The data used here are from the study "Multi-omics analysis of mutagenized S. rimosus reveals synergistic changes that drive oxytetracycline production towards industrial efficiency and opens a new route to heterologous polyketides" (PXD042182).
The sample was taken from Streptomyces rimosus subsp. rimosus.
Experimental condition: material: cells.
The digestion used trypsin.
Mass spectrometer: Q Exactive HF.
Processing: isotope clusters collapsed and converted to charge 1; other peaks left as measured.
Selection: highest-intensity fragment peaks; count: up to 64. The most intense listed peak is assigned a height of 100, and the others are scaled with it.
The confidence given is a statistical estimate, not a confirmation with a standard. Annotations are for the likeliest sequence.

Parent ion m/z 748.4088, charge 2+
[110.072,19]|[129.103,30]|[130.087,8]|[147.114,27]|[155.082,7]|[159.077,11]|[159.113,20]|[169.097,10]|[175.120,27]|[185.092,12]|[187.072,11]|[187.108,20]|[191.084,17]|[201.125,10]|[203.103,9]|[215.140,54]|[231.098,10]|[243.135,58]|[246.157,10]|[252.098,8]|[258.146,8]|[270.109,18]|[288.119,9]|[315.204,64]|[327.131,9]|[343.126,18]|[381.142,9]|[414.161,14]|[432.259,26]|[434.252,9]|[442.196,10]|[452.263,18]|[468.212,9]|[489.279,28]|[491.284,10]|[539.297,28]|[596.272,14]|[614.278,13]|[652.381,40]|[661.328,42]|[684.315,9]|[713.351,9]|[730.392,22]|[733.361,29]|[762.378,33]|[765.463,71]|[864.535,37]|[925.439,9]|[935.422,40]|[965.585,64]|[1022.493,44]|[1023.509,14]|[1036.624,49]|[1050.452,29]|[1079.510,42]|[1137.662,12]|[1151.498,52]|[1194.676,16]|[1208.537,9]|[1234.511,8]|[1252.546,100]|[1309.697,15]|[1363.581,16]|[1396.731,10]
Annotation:
| m/z | ion |
|---|---|
| 147.11 | y1 +K |
| 315.20 | y3 +PA |
| 452.26 | y4 +H |
| 539.30 | y5 +S |
| 652.38 | y6 +L |
| 765.46 | y7 +I |
| 864.54 | y8 +V |
| 965.59 | y9 +T |
| 1036.62 | y10 +A |
| 1137.66 | y11 +T |
| 1194.68 | y12 +G |
| 1309.70 | y13 +D |
| 1396.73 | y14 +S |
| 187.11 | b2 +VS |
| 129.10 | y1-H2O |
| 130.09 | y1-NH3 |
| 201.13 | y2-NH3 |
| 434.25 | y4-H2O |
| 169.10 | b2-H2O |
| 442.20 | b5-H2O |
| 614.28 | b7-H2O |
| 713.35 | b8-H2O |
| 159.11 | a2 |
| 110.07 | immonium H |
Likeliest peptide: VSDGTATVILSHPAK (99%)
Modifications: none
Calculated monoisotopic mass: 1494.8042 Da
Precursor error: -0.8 ppm
Intensity explained: 40%
Backbone bonds with an ion: 13 of 14
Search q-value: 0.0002
Source protein: 2,3-dehydroadipyl-CoA hydratase (paaF2, A0ABY3YV49)
Organism: Streptomyces rimosus
Order taken from the database: P13-A14